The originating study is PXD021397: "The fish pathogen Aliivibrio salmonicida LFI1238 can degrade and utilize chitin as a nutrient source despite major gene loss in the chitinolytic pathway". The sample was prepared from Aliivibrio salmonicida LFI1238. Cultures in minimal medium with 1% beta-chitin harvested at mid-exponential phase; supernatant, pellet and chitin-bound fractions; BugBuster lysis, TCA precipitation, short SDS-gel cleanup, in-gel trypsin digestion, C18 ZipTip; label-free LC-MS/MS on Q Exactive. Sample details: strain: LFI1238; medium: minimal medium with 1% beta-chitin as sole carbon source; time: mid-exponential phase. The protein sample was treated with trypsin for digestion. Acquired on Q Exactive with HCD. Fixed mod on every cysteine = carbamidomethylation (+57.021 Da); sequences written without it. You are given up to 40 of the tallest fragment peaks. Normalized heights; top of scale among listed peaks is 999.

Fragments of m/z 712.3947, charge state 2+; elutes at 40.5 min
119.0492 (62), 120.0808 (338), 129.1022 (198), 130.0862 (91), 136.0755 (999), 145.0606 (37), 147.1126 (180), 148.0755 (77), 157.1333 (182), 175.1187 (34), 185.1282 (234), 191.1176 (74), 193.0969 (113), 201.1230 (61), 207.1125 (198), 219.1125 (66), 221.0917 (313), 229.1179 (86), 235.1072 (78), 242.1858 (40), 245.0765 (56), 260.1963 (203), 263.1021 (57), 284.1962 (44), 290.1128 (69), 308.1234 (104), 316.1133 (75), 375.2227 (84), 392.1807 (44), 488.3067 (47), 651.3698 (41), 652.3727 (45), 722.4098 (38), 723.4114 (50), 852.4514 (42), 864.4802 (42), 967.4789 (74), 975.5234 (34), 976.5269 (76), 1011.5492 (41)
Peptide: ALVEFFEAEIKK
Confidence in the match: strong
Mods: none
Chemical formula: C68H106N14O19
Error: -0.7 ppm
Backbone bonds with an ion: 5 of 11
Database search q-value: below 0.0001
Protein match: Isocitrate dehydrogenase [NADP] (icd, B6EIM0)
Residues whose order the peaks leave open: A1-L2, F6-K11
Interpreted peaks: 147.1126 -> y1, 864.4802 -> y7, 1011.5492 -> y8, 185.1282 -> b2, 284.1962 -> b3, 129.1022 -> y1-H2O, 130.0862 -> y1-NH3, 157.1333 -> a2, 120.0808 -> imm F
Looks chimeric with: YGSFDEAYLDLK, charge 2, m/z 710.83; its peaks: 221.0917 -> b2, 260.1963 -> y2, 308.1234 -> b3, 375.2227 -> y3, 488.3067 -> y4, 651.3698 -> y5, 722.4098 -> y6